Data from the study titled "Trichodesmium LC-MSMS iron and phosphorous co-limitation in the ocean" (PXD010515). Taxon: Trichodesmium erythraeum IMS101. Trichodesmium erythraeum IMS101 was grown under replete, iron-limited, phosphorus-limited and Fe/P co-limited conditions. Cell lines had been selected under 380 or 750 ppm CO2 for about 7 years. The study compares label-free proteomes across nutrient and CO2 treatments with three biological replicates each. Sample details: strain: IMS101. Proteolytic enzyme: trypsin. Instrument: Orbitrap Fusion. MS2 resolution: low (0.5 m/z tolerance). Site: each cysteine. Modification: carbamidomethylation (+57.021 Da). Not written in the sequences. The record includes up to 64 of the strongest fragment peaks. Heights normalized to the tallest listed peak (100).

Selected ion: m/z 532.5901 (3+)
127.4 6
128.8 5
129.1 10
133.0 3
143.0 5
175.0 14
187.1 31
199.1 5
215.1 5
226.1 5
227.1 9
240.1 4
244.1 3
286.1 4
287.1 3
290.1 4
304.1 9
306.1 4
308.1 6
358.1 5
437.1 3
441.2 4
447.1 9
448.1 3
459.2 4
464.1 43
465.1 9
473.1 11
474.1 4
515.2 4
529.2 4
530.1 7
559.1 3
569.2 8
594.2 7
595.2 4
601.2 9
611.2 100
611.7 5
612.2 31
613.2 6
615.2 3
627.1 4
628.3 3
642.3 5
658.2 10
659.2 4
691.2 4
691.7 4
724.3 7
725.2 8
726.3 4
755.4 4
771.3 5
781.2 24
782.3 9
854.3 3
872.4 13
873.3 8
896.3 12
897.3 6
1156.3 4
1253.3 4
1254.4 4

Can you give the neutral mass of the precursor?
The neutral mass is 1594.748 Da, from (m/z − 1.00728) × 3.

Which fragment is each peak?
175.0 (y_1 +R); 304.1 (y_2 +E); 464.1 (y_3 +C); 611.2 (y_4 +F); 306.1 (y_4++); 724.3 (y_5 +L); 781.2 (y_6 +G); 896.3 (y_7 +D); 627.1 (y_10++ +PEM); 691.2 (y_11++ +K); 215.1 (b_2 +TL); 569.2 (b_5 +KPE); 872.4 (b_8 +MDG); 286.1 (y_2-H2O); 447.1 (y_3-NH3); 594.2 (y_4-NH3); 854.3 (b_8-H2O); 187.1 (a_2); 448.1 (y_3-NH3 iso1); 465.1 (y_3 iso1); 782.3 (y_6 iso1); 873.3 (b_8 iso1); 897.3 (y_7 iso1)

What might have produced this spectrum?
TLKPEMDGLFCER 0.99

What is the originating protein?
DNA-directed RNA polymerase subunit gamma (rpoC1, Q110H2), residues 48 to 60.